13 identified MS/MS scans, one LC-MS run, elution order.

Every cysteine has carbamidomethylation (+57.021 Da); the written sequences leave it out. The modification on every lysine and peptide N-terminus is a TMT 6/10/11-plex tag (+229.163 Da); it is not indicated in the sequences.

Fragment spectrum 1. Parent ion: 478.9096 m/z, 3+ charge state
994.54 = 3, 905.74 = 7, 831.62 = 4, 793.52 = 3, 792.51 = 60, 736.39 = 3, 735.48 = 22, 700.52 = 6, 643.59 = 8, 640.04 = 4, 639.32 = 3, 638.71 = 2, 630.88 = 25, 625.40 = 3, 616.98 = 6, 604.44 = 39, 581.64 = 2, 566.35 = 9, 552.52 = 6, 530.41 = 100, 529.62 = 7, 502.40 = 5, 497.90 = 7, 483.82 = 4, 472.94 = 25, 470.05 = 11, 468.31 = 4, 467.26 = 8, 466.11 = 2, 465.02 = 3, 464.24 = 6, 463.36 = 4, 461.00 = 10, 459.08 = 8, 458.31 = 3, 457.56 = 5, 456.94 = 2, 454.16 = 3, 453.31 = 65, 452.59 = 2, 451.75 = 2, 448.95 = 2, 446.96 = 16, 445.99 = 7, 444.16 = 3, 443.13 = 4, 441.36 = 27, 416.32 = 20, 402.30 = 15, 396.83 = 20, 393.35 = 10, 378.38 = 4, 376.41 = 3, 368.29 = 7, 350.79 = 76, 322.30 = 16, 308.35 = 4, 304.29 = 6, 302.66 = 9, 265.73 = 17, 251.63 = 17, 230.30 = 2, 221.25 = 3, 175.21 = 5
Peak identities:
* 175.21 = y1
* 304.29 = y2
* 441.36 = y3
* 221.25 = y3++
* 604.44 = y4
* 735.48 = y5
* 368.29 = y5++
* 792.51 = y6
* 396.83 = y6++
* 453.31 = y7++
* 393.35 = b1
* 530.41 = b2
* 265.73 = b2++
* 643.59 = b3
* 322.30 = b3++
* 700.52 = b4
* 350.79 = b4++
* 831.62 = b5
* 416.32 = b5++
* 994.54 = b6
* 497.90 = b6++
* 566.35 = b7++
* 630.88 = b8++
* 502.40 = a2
* 302.66 = y4++ or y7+++
* 472.94 = parent-H2O+++
* 736.39 = y5 isotope
* 793.52 = y6 isotope
Candidate peptides:
1. YHLGMYHER (prob. 99%)
Theoretical neutral mass: 1433.7077 Da
Protein's organism: Mus musculus

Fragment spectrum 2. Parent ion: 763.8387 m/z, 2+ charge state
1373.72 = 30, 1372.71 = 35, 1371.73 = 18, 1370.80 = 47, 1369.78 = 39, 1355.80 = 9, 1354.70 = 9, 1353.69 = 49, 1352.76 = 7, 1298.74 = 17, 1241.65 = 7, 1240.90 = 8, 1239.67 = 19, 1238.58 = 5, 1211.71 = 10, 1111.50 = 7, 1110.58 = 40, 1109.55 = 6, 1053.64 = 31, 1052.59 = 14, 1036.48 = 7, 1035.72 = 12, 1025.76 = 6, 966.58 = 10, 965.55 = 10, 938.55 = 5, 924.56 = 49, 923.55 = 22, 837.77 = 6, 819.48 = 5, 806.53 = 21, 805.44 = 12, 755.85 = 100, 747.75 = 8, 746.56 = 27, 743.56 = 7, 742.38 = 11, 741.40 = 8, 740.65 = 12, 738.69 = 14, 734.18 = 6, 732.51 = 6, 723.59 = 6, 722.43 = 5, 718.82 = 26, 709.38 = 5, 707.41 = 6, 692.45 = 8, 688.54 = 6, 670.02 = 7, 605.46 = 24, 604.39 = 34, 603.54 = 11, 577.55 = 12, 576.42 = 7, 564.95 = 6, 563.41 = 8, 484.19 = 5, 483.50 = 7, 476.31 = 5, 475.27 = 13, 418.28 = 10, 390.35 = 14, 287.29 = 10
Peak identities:
* 722.43 = y5
* 923.55 = y7
* 1109.55 = y9
* 287.29 = b1
* 418.28 = b2
* 604.39 = b4
* 805.44 = b6
* 965.55 = b7
* 1238.58 = b9
* 1352.76 = b10
* 819.48 = y6-NH3
* 390.35 = a2
* 576.42 = a4
* 475.27 = y3 or b3
* 1052.59 = y8 or b8
Candidate peptides:
1. GMGESNCSWNR (prob. 90%)
Theoretical neutral mass: 1525.6605 Da
Protein's organism: Mus musculus

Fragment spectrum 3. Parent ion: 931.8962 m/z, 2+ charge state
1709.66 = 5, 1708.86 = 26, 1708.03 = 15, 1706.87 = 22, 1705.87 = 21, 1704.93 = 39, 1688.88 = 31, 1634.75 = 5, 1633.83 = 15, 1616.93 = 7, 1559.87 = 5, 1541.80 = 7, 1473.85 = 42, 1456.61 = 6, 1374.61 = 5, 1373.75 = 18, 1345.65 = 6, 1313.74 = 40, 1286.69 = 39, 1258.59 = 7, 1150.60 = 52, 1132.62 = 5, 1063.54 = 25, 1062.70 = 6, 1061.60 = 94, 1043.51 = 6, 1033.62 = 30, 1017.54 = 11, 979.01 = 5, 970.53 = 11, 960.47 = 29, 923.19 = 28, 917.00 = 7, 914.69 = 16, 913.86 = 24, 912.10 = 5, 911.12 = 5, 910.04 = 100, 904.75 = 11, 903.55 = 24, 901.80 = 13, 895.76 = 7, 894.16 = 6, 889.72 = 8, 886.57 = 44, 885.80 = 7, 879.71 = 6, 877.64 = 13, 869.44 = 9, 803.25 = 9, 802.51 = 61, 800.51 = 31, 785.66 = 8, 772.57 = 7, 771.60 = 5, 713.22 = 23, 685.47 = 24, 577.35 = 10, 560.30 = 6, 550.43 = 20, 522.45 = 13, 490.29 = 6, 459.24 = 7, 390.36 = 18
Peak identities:
* 490.29 = y3
* 577.35 = y4
* 802.51 = y6
* 903.55 = y7
* 1063.54 = y8
* 1150.60 = y9
* 1313.74 = y10
* 1473.85 = y11
* 390.36 = b1
* 550.43 = b2
* 800.51 = b4
* 960.47 = b5
* 1061.60 = b6
* 1286.69 = b8
* 1373.75 = b9
* 1559.87 = b10
* 1688.88 = b11
* 785.66 = y6-NH3
* 886.57 = y7-NH3
* 1132.62 = y9-H2O
* 1043.51 = b6-H2O
* 1541.80 = b10-H2O
* 522.45 = a2
* 685.47 = a3
* 772.57 = a4
* 1033.62 = a6
* 1258.59 = a8
* 1345.65 = a9
* 923.19 = parent-H2O++
* 1062.70 = b6 isotope
* 1374.61 = b9 isotope
Candidate peptides:
1. CCYSCTPQSWER (prob. 99%)
Theoretical neutral mass: 1861.7749 Da
Protein's organism: Mus musculus

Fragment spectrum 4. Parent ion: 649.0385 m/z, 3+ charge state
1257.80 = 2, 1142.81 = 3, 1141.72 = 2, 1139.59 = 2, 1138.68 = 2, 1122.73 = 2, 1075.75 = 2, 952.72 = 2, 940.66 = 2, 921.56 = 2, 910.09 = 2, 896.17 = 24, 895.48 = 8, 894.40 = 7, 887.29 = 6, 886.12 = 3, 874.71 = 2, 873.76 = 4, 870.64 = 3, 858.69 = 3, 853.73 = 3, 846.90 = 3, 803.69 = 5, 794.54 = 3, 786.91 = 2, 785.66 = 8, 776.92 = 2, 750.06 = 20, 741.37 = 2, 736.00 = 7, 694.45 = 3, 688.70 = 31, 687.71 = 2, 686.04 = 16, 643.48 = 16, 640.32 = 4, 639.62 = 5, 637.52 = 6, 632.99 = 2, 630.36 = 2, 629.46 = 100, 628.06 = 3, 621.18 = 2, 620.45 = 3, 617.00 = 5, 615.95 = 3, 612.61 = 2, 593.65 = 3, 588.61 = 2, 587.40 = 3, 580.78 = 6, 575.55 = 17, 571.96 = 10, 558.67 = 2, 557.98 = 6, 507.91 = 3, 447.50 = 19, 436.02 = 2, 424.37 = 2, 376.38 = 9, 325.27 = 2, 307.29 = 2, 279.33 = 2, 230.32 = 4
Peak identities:
* 376.38 = y1
* 447.50 = y2
* 575.55 = y3
* 688.70 = y4
* 803.69 = y5
* 1075.75 = y8
* 870.64 = b5
* 507.91 = b7++
* 1142.81 = b8
* 571.96 = b8++
* 1257.80 = b9
* 629.46 = b9++
* 686.04 = b10++
* 750.06 = b11++
* 853.73 = b5-NH3
* 620.45 = b9-H2O++
* 785.66 = b12++ or y5-H2O
* 643.48 = parent-H2O+++
Candidate peptides:
1. LRNWASGQDLQAK (prob. 99%)
Theoretical neutral mass: 1944.0947 Da
Protein's organism: Mus musculus

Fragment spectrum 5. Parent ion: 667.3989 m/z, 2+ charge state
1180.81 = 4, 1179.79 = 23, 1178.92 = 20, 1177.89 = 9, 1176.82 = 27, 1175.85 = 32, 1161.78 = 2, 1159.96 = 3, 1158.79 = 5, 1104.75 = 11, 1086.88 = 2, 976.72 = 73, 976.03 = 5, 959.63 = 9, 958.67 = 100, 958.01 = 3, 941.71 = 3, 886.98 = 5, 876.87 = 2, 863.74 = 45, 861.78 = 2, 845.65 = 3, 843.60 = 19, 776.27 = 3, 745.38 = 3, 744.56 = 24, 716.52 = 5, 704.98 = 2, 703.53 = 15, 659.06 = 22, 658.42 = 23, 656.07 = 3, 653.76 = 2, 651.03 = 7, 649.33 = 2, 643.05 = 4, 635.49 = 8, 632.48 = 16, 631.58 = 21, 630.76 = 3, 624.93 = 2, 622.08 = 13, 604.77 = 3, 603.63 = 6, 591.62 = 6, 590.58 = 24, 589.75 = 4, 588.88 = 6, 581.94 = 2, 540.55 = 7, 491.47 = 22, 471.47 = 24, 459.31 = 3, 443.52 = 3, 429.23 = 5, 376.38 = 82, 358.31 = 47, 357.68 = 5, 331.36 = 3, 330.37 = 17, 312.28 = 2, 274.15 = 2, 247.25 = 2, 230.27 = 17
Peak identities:
* 376.38 = y1
* 491.47 = y2
* 590.58 = y3
* 703.53 = y4
* 863.74 = y5
* 976.72 = y6
* 358.31 = b1
* 471.47 = b2
* 631.58 = b3
* 744.56 = b4
* 843.60 = b5
* 958.67 = b6
* 845.65 = y5-H2O
* 941.71 = b6-NH3
* 330.37 = a1
* 443.52 = a2
* 603.63 = a3
* 716.52 = a4
* 658.42 = parent-H2O++
* 591.62 = y3 isotope
* 745.38 = b4 isotope
* 959.63 = b6 isotope
Candidate peptides:
1. QICIVDK (prob. 99%)
Theoretical neutral mass: 1332.7841 Da
Protein's organism: Mus musculus

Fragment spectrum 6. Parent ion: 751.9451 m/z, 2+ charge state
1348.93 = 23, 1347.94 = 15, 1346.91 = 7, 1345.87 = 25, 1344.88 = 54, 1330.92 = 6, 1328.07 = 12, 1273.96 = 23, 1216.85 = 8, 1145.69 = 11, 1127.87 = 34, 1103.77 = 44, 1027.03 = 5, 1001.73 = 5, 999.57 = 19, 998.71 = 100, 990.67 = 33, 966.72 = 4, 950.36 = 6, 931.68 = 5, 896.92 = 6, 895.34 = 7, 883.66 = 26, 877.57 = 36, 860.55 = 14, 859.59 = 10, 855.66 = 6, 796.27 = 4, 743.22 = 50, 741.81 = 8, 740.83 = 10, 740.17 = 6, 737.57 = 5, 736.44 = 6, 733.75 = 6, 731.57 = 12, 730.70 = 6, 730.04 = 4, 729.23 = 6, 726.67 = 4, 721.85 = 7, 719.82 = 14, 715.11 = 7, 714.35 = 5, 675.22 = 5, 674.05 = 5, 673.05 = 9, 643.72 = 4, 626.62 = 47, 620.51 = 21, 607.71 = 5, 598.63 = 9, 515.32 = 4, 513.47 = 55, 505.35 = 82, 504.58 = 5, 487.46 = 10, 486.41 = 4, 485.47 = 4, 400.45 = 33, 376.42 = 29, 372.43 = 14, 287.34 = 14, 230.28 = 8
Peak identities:
* 376.42 = y1
* 505.35 = y2
* 620.51 = y3
* 877.57 = y5
* 990.67 = y6
* 1103.77 = y7
* 1216.85 = y8
* 287.34 = b1
* 400.45 = b2
* 513.47 = b3
* 626.62 = b4
* 883.66 = b6
* 998.71 = b7
* 1127.87 = b8
* 487.46 = y2-H2O
* 731.57 = y4-H2O
* 859.59 = y5-H2O
* 860.55 = y5-NH3
* 372.43 = a2
* 485.47 = a3
* 726.67 = a5
* 855.66 = a6
* 743.22 = parent-H2O++
* 999.57 = b7 isotope
Candidate peptides:
1. GILIQEDEK (prob. 99%)
Theoretical neutral mass: 1501.8758 Da
Protein's organism: Mus musculus

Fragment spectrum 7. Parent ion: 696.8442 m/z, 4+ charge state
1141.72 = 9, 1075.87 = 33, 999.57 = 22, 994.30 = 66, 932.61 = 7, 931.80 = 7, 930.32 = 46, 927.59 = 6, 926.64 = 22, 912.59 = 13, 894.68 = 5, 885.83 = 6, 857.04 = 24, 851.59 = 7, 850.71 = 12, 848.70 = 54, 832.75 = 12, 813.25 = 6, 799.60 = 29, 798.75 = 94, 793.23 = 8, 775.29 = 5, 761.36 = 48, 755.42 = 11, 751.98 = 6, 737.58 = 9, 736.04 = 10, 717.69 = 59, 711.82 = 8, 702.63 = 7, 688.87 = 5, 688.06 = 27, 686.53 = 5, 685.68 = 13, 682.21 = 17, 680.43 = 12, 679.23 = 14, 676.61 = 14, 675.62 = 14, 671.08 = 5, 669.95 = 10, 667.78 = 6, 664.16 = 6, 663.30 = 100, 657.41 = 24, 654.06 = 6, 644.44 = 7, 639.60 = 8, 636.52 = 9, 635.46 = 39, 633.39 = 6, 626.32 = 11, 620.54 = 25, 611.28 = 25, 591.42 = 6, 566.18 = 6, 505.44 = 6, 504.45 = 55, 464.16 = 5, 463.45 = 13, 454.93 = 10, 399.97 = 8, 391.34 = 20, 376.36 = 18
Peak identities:
* 391.34 = y3
* 504.45 = y4
* 635.46 = y5
* 399.97 = y6++
* 926.64 = y7
* 912.59 = y15++
* 813.25 = b13++
* 930.32 = b15++
* 994.30 = b16++
* 1075.87 = b17++
* 848.70 = b14++ or b6
* 505.44 = y4 isotope
* 636.52 = y5 isotope
* 927.59 = y7 isotope
Candidate peptides:
1. SEAPPHIFSISDNAYQYMLTDR (prob. 90%)
Theoretical neutral mass: 2783.3428 Da

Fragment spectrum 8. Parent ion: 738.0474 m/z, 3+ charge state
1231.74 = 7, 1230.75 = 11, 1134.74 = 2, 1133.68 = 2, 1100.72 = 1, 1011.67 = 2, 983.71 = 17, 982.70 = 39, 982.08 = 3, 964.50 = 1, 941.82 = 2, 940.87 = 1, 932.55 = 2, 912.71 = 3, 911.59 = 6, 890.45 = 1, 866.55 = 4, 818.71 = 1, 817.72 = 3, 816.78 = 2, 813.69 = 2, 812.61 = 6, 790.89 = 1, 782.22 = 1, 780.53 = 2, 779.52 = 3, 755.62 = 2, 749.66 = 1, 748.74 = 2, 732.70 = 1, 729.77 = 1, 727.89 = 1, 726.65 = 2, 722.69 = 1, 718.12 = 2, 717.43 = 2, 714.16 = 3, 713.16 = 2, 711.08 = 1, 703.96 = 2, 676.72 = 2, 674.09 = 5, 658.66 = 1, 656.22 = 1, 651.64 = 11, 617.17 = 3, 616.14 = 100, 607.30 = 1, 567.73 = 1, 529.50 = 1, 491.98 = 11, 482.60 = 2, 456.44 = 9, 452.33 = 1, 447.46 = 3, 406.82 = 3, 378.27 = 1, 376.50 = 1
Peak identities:
* 779.52 = y6
* 866.55 = y7
* 1133.68 = y10
* 1230.75 = y11
* 616.14 = y11++
* 651.64 = y12++
* 812.61 = b6
* 406.82 = b6++
* 911.59 = b7
* 456.44 = b7++
* 982.70 = b8
* 491.98 = b8++
* 674.09 = b12++
* 717.43 = b13++
* 780.53 = y6 isotope
* 813.69 = b6 isotope
* 912.71 = b7 isotope
* 983.71 = b8 isotope
* 1134.74 = y10 isotope
* 1231.74 = y11 isotope
Candidate peptides:
1. ADLPEGVAPPGLSPAEFCR (prob. 99%)
Theoretical neutral mass: 2211.1197 Da

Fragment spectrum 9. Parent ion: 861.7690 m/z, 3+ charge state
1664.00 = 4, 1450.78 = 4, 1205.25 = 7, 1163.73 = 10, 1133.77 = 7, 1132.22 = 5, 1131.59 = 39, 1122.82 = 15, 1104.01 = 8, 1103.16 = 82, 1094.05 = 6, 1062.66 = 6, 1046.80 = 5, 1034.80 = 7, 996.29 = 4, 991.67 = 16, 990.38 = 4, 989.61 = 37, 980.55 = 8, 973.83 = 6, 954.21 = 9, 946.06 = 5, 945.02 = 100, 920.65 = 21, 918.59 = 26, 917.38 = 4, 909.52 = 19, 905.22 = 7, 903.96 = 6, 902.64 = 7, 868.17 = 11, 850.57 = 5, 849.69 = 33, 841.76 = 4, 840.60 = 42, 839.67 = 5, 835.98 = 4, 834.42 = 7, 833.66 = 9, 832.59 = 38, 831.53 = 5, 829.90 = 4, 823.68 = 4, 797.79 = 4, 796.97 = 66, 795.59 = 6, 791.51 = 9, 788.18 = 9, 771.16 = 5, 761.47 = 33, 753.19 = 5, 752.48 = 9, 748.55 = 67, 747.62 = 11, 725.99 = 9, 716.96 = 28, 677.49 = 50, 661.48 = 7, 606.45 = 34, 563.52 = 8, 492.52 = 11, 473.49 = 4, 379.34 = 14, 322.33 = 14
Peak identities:
* 322.33 = y2
* 379.34 = y3
* 492.52 = y4
* 606.45 = y5
* 677.49 = y6
* 748.55 = y7
* 849.69 = y8
* 920.65 = y9
* 991.67 = y10
* 1062.66 = y11
* 1133.77 = y12
* 563.52 = b3
* 791.51 = b5
* 1034.80 = b7
* 1163.73 = b8
* 661.48 = b10++
* 1450.78 = b11
* 725.99 = b11++
* 761.47 = b12++
* 796.97 = b13++
* 1664.00 = b14
* 832.59 = b14++
* 868.17 = b15++
* 918.59 = b16++
* 954.21 = b17++
* 989.61 = b18++
* 1046.80 = b19++
* 1103.16 = b20++
* 1131.59 = b21++
* 1205.25 = b22++
* 902.64 = y9-H2O
* 716.96 = b11-H2O++
* 752.48 = b12-H2O++
* 788.18 = b13-H2O++
* 823.68 = b14-H2O++
* 909.52 = b16-H2O++
* 945.02 = b17-H2O++
* 980.55 = b18-H2O++
* 1122.82 = b21-H2O++
* 850.57 = y8 isotope
Candidate peptides:
1. SFVEVNEEGTEAAAATAANIGFR (prob. 99%)
Theoretical neutral mass: 2582.2816 Da
Protein's organism: Mus musculus

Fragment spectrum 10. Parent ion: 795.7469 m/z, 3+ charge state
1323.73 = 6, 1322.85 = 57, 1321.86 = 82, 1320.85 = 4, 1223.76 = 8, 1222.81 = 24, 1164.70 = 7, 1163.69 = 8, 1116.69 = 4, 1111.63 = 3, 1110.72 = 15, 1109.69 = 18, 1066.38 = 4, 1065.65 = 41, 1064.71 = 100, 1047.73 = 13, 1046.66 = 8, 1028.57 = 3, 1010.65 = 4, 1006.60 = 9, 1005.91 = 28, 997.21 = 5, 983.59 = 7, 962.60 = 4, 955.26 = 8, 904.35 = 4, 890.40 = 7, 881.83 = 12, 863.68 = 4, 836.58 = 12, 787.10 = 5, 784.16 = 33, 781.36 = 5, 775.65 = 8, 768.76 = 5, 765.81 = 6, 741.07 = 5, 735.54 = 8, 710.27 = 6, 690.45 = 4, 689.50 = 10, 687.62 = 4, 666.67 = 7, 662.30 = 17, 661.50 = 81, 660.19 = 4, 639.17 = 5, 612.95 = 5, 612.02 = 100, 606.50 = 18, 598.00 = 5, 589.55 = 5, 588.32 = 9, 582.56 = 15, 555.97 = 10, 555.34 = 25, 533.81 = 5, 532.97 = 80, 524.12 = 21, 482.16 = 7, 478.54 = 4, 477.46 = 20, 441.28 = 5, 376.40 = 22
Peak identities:
* 376.40 = y1
* 477.46 = y2
* 606.50 = y3
* 735.54 = y4
* 836.58 = y5
* 1064.71 = y7
* 532.97 = y7++
* 1163.69 = y8
* 582.56 = y8++
* 639.17 = y9++
* 962.60 = b6
* 1109.69 = b7
* 1222.81 = b8
* 612.02 = b8++
* 1321.86 = b9
* 661.50 = b9++
* 775.65 = b11++
* 955.26 = b14++
* 1005.91 = b15++
* 1046.66 = y7-H2O
* 1047.73 = y7-NH3
* 478.54 = y2 isotope
* 1065.65 = y7 isotope
* 1110.72 = b7 isotope
* 1164.70 = y8 isotope
* 1223.76 = b8 isotope
* 1322.85 = b9 isotope
Candidate peptides:
1. LMMNNEFIVPMTEETK (prob. 99%)
Theoretical neutral mass: 2384.2196 Da
Protein's organism: Mus musculus

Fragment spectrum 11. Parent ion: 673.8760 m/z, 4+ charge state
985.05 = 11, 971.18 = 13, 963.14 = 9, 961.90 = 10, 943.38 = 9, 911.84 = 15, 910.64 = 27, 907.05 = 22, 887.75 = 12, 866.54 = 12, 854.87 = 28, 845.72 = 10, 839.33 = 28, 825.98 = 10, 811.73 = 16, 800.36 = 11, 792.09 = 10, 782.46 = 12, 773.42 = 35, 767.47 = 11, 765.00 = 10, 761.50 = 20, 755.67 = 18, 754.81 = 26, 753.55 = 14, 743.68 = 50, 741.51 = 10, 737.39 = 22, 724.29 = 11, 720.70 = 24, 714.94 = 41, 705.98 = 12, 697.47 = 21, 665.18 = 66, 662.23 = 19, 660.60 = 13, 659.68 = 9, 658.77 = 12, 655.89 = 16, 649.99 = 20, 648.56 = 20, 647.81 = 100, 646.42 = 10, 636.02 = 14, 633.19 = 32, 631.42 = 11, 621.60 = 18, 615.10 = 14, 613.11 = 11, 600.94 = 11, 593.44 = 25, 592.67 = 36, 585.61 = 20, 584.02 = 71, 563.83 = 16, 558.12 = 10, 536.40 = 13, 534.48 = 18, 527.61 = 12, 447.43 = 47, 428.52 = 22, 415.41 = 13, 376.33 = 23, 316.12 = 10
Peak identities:
* 376.33 = y1
* 447.43 = y2
* 534.48 = y3
* 621.60 = y4
* 633.19 = y11++
* 697.47 = y12++
* 743.68 = b5
* 714.94 = b11++
* 792.09 = b13++
* 811.73 = y14++ or b14-H2O++
Candidate peptides:
1. LVETAIQSLDEPGGATFLSSAK (prob. 99%)
Theoretical neutral mass: 2691.4737 Da
Protein's organism: Mus musculus

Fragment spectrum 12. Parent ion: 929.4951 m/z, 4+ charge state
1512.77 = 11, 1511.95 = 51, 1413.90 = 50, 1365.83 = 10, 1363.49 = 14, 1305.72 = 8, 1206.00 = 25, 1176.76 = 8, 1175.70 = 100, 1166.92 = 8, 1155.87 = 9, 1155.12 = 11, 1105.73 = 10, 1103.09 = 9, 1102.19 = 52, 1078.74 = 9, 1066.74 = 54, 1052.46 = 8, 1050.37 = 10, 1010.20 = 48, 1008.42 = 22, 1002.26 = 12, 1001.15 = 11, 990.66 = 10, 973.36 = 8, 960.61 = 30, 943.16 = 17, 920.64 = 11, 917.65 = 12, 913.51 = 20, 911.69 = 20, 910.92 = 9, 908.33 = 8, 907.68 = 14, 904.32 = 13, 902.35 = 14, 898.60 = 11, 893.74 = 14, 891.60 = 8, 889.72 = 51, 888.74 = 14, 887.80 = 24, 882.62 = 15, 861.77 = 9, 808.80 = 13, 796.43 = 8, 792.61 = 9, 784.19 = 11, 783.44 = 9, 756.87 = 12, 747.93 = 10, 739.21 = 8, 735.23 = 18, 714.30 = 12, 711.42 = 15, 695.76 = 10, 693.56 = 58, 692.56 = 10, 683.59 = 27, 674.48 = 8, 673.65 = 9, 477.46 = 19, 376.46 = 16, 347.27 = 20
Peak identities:
* 376.46 = y1
* 693.56 = y4
* 792.61 = y5
* 889.72 = y6
* 990.66 = y7
* 1105.73 = y8
* 1365.83 = y10
* 683.59 = y10++
* 898.60 = y14++
* 739.21 = b11++
* 796.43 = b12++
* 960.61 = b15++
* 1010.20 = b16++
* 1066.74 = b17++
* 1102.19 = b18++
* 1175.70 = b19++
* 1305.72 = b21++
* 1363.49 = b22++
* 1413.90 = b23++
* 1511.95 = b25++
* 891.60 = b6-NH3
* 902.35 = b14-H2O++
* 1001.15 = b16-H2O++
* 1166.92 = b19-H2O++
Candidate peptides:
1. VEHTPDGVLWLDTQVVLAM(ox)PYDTPVPGYK (prob. 99%)
Theoretical neutral mass: 3713.9421 Da
Protein's organism: Mus musculus

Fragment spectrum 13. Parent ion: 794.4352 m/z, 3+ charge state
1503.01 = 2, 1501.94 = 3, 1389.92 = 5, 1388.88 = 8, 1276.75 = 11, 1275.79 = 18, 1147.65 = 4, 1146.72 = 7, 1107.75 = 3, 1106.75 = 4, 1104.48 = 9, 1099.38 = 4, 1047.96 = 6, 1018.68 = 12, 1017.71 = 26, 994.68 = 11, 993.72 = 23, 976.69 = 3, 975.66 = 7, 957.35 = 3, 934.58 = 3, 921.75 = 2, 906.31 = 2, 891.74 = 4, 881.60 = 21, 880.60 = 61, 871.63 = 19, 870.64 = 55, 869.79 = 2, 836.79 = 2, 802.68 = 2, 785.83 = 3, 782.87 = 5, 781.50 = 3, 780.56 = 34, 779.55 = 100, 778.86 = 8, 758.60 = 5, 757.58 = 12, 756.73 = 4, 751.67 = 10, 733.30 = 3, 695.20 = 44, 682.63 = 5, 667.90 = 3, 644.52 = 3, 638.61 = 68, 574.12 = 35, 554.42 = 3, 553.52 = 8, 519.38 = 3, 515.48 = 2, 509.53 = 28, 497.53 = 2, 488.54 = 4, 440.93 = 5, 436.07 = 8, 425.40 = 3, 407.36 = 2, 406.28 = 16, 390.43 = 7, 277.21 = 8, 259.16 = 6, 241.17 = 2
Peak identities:
* 425.40 = y3
* 553.52 = y5
* 277.21 = y5++
* 779.55 = y7
* 390.43 = y7++
* 880.60 = y8
* 440.93 = y8++
* 993.72 = y9
* 1106.75 = y10
* 756.73 = y13++
* 869.79 = y15++
* 515.48 = b3
* 644.52 = b4
* 757.58 = b5
* 870.64 = b6
* 1017.71 = b7
* 509.53 = b7++
* 1146.72 = b8
* 1275.79 = b9
* 638.61 = b9++
* 1388.88 = b10
* 695.20 = b10++
* 1501.94 = b11
* 751.67 = b11++
* 1104.48 = b18++
* 975.66 = y9-H2O
* 574.12 = b8++ or y15-H2O+++
* 554.42 = y5 isotope
* 758.60 = b5 isotope
* 780.56 = y7 isotope
* 871.63 = b6 isotope
* 881.60 = y8 isotope
* 976.69 = y9-H2O isotope
* 994.68 = y9 isotope
* 1018.68 = b7 isotope
* 1107.75 = y10 isotope
* 1147.65 = b8 isotope
* 1276.75 = b9 isotope
* 1389.92 = b10 isotope
* 1503.01 = b11 isotope
Candidate peptides:
1. VADELLFEELLTPEGAHIR (prob. 99%)
Theoretical neutral mass: 2380.2841 Da
Protein's organism: Mus musculus

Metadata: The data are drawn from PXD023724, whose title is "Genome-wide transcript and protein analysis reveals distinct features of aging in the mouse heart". The sample material stems from Mus musculus. Sample details: strain: Diversity Outbred; material: heart; mixed in run: 10 mice of ages 6, 12 and 18 months, both sexes. The protease used was trypsin. Spectra from Orbitrap Fusion, fragmentation method CID. The fragment scans are low resolution (about ±0.5 m/z).